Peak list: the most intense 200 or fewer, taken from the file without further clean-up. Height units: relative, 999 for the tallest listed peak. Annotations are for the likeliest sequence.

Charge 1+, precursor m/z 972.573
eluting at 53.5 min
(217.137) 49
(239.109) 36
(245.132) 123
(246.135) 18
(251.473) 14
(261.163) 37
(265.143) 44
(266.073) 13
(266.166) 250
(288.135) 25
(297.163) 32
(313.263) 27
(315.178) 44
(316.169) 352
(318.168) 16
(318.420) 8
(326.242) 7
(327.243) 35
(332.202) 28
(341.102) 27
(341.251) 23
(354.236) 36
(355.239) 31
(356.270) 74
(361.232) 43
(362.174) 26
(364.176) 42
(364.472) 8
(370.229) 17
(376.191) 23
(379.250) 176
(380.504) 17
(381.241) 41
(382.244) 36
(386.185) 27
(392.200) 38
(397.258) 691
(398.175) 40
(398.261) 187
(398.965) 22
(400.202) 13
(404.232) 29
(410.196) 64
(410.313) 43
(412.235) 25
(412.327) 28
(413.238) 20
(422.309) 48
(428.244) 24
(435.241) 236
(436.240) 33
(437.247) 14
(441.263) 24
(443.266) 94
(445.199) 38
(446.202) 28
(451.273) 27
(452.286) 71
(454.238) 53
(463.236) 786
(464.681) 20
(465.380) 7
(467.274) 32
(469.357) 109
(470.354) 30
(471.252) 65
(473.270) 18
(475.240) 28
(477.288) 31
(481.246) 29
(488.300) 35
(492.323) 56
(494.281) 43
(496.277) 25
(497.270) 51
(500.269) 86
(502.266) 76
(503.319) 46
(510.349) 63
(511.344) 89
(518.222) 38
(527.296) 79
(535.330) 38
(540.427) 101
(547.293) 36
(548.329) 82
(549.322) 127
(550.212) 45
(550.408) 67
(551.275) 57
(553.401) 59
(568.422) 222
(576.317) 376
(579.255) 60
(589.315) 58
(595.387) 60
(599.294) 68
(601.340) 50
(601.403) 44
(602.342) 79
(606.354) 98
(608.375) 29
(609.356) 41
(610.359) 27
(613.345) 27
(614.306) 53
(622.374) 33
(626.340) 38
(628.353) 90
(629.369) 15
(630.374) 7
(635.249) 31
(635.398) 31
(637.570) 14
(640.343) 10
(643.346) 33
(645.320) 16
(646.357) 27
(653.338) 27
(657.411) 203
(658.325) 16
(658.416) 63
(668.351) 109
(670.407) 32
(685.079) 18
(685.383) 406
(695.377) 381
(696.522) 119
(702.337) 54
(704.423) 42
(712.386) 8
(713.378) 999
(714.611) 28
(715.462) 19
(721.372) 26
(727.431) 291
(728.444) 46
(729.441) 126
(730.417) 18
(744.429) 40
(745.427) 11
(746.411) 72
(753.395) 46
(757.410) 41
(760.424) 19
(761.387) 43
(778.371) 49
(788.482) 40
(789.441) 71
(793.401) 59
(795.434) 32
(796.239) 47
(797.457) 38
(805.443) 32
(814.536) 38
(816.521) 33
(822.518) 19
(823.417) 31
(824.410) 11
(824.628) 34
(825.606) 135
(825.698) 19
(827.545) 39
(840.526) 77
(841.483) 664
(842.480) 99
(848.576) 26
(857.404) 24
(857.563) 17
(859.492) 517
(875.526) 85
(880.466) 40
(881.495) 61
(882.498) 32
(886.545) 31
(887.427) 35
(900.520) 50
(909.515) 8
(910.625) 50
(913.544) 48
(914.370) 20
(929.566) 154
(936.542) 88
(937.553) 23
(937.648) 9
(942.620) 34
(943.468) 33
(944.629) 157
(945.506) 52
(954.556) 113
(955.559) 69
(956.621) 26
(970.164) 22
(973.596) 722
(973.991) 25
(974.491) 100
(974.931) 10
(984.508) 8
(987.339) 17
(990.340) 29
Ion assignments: y(3) at 397.26, y(4) at 510.35, y(5) at 657.41, y(6) at 728.44, y(7) at 875.53, b(2) at 245.13, b(3) at 316.17, b(4) at 463.24, b(5) at 576.32, b(6) at 713.38, b(7) at 841.48, y(3)-H2O at 379.25, b(6)-H2O at 695.38, a(2) at 217.14, a(4) at 435.24, a(5) at 548.33, a(6) at 685.38, precursor-H2O at 954.56, internal FI at 261.16, internal HK at 266.17, internal AFI at 332.20, b(2) 13C at 246.14, y(3) 13C at 398.26, a(4) 13C at 436.24, a(4) 13C2 at 437.25, y(5) 13C at 658.42, b(7) 13C at 842.48, precursor-H2O 13C at 955.56
Candidate: PFAFIHKI 99%
Modified residues: none; Chemical formula: C50H73N11O9; Theoretical neutral mass: 971.5593 Da; Matched intensity: 43%; Cleavages seen: 7 of 7; Protein: Lysine-specific demethylase 5B (KDM5B, Q9UGL1); Residues: 45-52; Protein's organism: Homo sapiens; Order not shown by the fragments: none

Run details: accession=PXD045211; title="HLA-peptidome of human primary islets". The sample was obtained from Homo sapiens. Recorded for this sample: material: pancreatic islets; clinical group: non-diabetic donor; treatment: none (untreated); extract: HLA class I-bound peptides (W6/32 immunoprecipitation). No protease was used to prepare these peptides. Note that the instrument was timsTOF SCP.